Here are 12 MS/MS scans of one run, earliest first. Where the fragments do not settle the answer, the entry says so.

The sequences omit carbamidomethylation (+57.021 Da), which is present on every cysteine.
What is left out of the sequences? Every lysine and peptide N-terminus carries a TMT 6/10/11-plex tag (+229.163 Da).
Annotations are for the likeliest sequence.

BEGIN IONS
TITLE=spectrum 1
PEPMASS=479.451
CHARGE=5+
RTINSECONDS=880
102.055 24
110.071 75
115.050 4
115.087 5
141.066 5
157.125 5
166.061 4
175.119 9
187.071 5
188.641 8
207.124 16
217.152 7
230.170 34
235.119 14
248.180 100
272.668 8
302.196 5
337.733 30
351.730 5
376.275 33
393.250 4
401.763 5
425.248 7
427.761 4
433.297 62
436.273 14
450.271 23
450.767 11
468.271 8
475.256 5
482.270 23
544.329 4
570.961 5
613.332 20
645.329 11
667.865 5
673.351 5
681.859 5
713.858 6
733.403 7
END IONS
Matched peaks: none
Interpretation: unidentified
Precursor neutral mass: 2392.219 Da

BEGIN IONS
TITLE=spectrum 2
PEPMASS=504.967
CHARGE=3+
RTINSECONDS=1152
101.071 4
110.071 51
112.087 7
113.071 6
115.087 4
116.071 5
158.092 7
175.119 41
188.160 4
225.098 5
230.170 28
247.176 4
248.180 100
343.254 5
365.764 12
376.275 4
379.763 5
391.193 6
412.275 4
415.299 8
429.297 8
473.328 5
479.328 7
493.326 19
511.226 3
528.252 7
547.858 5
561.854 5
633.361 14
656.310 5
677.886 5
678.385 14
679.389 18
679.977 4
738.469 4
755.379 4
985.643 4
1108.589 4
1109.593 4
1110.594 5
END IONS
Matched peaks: y1 +R = 175.119 | y3 +SE = 391.193 | y4 +H = 528.252 | b1 +L = 343.254 | b6 = 985.643 | b6²⁺ = 493.326 | b7²⁺ +H = 561.854 | y1-NH3 = 158.092 | y4-NH3 = 511.226 | H immonium = 110.071 | R-NH3 immonium = 112.087 | intact tag = 230.170
Interpretation: LILPYRHSER 0.65
Precursor neutral mass: 1511.879 Da

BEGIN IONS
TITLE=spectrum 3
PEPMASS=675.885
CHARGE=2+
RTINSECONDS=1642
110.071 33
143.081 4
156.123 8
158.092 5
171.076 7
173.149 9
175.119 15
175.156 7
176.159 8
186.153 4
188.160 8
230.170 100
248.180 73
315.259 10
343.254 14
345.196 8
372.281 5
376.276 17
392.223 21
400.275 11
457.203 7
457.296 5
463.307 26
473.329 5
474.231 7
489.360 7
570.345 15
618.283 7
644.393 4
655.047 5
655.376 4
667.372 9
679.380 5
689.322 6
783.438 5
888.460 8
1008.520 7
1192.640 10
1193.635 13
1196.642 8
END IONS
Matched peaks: y1 +K = 376.276 | y2 +S = 463.307 | y4 +TD = 679.380 | y7 +NNT = 1008.520 | b1 +L = 343.254 | b2 +N = 457.296 | b6 = 888.460 | a1 = 315.259 | prec-NH3²⁺ = 667.372 | intact tag = 230.170
Interpretation: LNNTTDSK 0.75
Precursor neutral mass: 1349.755 Da

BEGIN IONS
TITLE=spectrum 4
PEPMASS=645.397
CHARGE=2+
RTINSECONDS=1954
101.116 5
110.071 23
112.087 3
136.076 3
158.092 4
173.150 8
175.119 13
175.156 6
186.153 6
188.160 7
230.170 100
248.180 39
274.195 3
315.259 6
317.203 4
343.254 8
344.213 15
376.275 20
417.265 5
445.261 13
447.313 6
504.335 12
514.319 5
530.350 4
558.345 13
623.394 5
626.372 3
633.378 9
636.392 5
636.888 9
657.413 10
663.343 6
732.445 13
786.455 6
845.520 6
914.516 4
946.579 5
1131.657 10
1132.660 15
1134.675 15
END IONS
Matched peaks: y1 +K = 376.275 | y2 +Q = 504.335 | y3 +E = 633.378 | y4 +V = 732.445 | b1 +S = 317.203 | b3 +GA = 445.261 | b4 +L = 558.345 | b5 +V = 657.413 | b6 +E = 786.455 | b7 +Q = 914.516 | a3 = 417.265 | a4 = 530.350 | prec-H2O²⁺ = 636.392 | prec-NH3²⁺ = 636.888 | intact tag = 230.170
Interpretation: SGALVEQK 0.90
Monoisotopic mass: 1288.7756 Da
Share of listed intensity explained: 50%
Protein: leucine--tRNA ligase (LARS2, I3JI90)
Species: Oreochromis niloticus
Precursor neutral mass: 1288.779 Da

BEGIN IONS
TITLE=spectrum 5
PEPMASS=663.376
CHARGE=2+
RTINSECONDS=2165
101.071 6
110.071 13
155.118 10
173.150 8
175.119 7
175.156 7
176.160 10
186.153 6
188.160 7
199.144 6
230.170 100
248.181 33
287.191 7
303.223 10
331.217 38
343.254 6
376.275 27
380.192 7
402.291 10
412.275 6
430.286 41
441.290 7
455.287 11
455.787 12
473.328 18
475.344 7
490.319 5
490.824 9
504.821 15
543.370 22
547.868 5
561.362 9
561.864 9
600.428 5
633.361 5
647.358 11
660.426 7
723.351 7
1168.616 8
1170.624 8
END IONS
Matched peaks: y1 +K = 376.275 | y2 +N = 490.319 | b4 = 723.351 | intact tag = 230.170
Interpretation: YNTDINK 0.55
Precursor neutral mass: 1324.737 Da

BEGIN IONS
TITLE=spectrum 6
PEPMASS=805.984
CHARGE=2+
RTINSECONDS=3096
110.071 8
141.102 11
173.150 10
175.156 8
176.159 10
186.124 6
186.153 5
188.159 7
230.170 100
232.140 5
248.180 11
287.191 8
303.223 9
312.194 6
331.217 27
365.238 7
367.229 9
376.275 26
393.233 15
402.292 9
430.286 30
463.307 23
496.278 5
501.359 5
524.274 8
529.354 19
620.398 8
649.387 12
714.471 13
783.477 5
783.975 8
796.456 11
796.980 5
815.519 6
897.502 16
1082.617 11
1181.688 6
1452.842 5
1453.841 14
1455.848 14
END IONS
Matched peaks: y1 +K = 376.275 | y2 +S = 463.307 | y5 +M[+15.9949]DK = 1082.617 | y6 +V = 1181.688 | b1 +T = 331.217 | b2 +V = 430.286 | b3 +V = 529.354 | a1 = 303.223 | a2 = 402.292 | a3 = 501.359 | prec-H2O²⁺ = 796.980 | intact tag = 230.170
Interpretation: TVVM[+15.9949]DKSK 0.45
Precursor neutral mass: 1609.953 Da

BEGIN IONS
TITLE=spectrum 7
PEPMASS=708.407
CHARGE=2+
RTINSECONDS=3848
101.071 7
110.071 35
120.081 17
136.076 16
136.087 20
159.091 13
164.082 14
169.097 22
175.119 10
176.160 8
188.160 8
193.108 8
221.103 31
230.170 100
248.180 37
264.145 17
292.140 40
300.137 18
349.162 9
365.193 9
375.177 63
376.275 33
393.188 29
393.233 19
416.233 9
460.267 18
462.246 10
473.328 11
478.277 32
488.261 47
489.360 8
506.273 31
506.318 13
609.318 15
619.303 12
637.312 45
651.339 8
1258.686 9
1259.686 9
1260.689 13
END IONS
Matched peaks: y1 +K = 376.275 | b1 +Y = 393.233 | b2 +I = 506.318 | F immonium = 120.081 | Y immonium = 136.076 | intact tag = 230.170
Interpretation: YIINCFK 0.35
Precursor neutral mass: 1414.799 Da

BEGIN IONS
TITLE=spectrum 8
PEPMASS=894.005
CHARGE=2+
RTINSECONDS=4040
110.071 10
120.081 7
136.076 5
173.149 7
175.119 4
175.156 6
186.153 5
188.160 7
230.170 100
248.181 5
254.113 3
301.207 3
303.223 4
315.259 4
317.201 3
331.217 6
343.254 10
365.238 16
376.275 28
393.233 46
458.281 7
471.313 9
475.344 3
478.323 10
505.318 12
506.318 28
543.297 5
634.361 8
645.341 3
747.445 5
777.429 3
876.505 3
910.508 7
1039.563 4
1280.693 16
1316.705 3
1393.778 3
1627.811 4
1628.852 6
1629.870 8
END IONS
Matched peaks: y1 +K = 376.275 | y2 +E = 505.318 | y3 +E = 634.361 | y4 +L = 747.445 | y5 +Y = 910.508 | y9 = 1280.693 | y10 +L = 1393.778 | b1 +Y = 393.233 | b2 +L = 506.318 | b5 +PSS = 777.429 | b6 +V = 876.505 | b7 +Y = 1039.563 | a1 = 365.238 | a2 = 478.323 | Y immonium = 136.076 | intact tag = 230.170
Interpretation: YLPSSVYLEEK selected as M+1 0.90
Monoisotopic mass: 1784.9966 Da
Share of listed intensity explained: 69%
Precursor neutral mass: 1785.995 Da (M+1 peak)

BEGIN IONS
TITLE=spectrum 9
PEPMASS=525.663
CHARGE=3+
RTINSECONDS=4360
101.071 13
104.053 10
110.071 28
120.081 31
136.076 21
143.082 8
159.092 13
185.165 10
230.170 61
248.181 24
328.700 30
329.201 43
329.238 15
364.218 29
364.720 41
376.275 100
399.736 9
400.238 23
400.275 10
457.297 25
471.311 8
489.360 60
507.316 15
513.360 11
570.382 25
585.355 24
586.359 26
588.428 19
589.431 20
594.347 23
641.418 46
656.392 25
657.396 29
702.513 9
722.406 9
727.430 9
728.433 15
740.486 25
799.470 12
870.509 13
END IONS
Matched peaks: y1 +K = 376.275 | y2 +M = 507.316 | y3 +S = 594.347 | y4 +Q = 722.406 | b1 +V = 329.238 | b2 +Q = 457.297 | b3 +L = 570.382 | b4 +A = 641.418 | b5 +V = 740.486 | Q immonium = 101.071 | M immonium = 104.053 | intact tag = 230.170
Interpretation: VQLAVLQSMK 0.99
Monoisotopic mass: 1573.9631 Da
Share of listed intensity explained: 38%
Protein: Ecm29 proteasome adaptor and scaffold (ECPAS, A0A669EA03)
Species: Oreochromis niloticus
Precursor neutral mass: 1573.967 Da

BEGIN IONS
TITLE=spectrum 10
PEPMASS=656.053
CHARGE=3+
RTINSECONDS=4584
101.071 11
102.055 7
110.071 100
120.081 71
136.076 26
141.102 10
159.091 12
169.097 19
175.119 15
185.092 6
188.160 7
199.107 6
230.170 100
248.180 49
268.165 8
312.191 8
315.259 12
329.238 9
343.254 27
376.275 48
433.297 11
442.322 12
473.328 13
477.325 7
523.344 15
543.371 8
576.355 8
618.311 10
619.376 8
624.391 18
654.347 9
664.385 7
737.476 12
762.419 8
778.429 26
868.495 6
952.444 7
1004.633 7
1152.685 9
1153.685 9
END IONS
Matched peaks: y1 +K = 376.275 | y2 +F = 523.344 | y3 +T = 624.391 | y4 +L = 737.476 | y7 +PAV = 1004.633 | b1 +V = 329.238 | b4 +FTS = 664.385 | b5 +N = 778.429 | PAV internal = 268.165 | F immonium = 120.081 | intact tag = 230.170
Interpretation: VFTSNPSPAVLTFK 0.98
Monoisotopic mass: 1965.1341 Da
Share of listed intensity explained: 42%
Protein: F-BAR domain only protein 2 (FCHO2, A0A669EFP6)
Species: Oreochromis niloticus
Precursor neutral mass: 1965.137 Da

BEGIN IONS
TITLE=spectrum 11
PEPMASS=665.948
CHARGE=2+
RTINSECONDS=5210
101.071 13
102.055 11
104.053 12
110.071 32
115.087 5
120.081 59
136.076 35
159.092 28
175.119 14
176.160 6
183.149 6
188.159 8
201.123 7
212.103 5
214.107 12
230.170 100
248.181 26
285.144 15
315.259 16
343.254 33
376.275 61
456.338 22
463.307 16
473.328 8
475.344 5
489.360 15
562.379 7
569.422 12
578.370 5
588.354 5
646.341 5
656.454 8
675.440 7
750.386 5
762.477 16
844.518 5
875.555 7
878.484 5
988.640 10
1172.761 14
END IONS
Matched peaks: y1 +K = 376.275 | y2 +L = 489.360 | y3 +W = 675.440 | y4 +S = 762.477 | y5 +I = 875.555 | y6 +L = 988.640 | b1 +I = 343.254 | b2 +L = 456.338 | b3 +I = 569.422 | b4 +S = 656.454 | a1 = 315.259 | W immonium = 159.092 | intact tag = 230.170
Interpretation: ILISWLK 0.95
Monoisotopic mass: 1329.8790 Da
Share of listed intensity explained: 49%
Protein: Epoxide hydrolase 2, cytoplasmic (ephx2, A0A669D9J7)
Species: Oreochromis niloticus
Precursor neutral mass: 1329.881 Da

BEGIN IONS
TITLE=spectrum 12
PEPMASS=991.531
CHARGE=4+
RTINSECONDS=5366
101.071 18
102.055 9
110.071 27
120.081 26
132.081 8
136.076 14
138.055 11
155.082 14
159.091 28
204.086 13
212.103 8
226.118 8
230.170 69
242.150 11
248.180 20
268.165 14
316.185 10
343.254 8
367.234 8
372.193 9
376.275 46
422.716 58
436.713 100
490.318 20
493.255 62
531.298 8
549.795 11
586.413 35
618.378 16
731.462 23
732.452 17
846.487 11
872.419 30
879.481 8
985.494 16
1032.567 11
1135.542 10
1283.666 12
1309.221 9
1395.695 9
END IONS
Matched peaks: y1 +K = 376.275 | y2 +N = 490.318 | y3 +Q = 618.378 | y4 +L = 731.462 | y5 +D = 846.487 | y6 +W = 1032.567 | b3 +TAE = 531.298 | b6-CH4SO = 872.419 | b10-CH4SO = 1283.666 | PGL internal = 268.165 | PGLV internal = 367.234 | Q immonium = 101.071 | E immonium = 102.055 | H immonium = 110.071 | W immonium = 159.091 | intact tag = 230.170
Interpretation: TAEM[+15.9949]EELIANPGLVLQIIEHQNEIWDLQNK 0.60
Precursor neutral mass: 3962.095 Da

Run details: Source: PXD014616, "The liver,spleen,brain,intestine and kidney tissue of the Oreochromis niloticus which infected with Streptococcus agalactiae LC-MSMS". Sample species: Oreochromis niloticus niloticus. Enzyme used for proteolysis: trypsin. Instrument and fragmentation method: Q Exactive, HCD.